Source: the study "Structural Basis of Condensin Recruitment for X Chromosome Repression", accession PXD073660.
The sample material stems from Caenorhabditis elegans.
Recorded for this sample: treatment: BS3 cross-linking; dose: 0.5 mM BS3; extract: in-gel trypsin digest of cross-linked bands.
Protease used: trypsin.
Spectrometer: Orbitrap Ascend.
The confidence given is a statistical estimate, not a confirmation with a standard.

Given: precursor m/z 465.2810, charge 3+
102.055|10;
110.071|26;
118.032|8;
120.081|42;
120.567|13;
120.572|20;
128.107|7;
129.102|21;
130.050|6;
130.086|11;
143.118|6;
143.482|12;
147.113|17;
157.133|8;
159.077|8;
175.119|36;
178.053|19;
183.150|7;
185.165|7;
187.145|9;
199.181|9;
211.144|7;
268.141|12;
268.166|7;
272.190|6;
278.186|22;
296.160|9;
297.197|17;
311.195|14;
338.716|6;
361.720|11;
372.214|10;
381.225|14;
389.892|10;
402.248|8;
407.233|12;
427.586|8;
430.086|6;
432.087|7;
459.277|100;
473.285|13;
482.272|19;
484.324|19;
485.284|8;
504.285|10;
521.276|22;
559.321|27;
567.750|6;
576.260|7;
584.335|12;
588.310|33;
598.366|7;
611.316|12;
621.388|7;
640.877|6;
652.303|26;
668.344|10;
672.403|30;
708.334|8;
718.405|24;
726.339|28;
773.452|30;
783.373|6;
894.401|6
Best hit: RLITHTLD(+57.02)VIR (0.90)
Mods: carbamidomethylation on D8
Bond coverage: 6 of 10
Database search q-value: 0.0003
Protein: Condensin complex subunit capg-1 (capg-1, G5EFJ4)
Location: 433-443
Organism: Caenorhabditis elegans
Measured neutral mass: 1392.821 Da
Stretches of unproven order: R1-T4, V9-I10
Explained peaks: y1 = 175.119, y4 = 559.321, y5 = 672.403, y6 = 773.452, b4 = 484.324, b5 = 621.388, b5++ = 311.195, b6++ = 361.720, b8++ = 504.285, precursor-H2O+++ = 459.277, H immonium = 110.071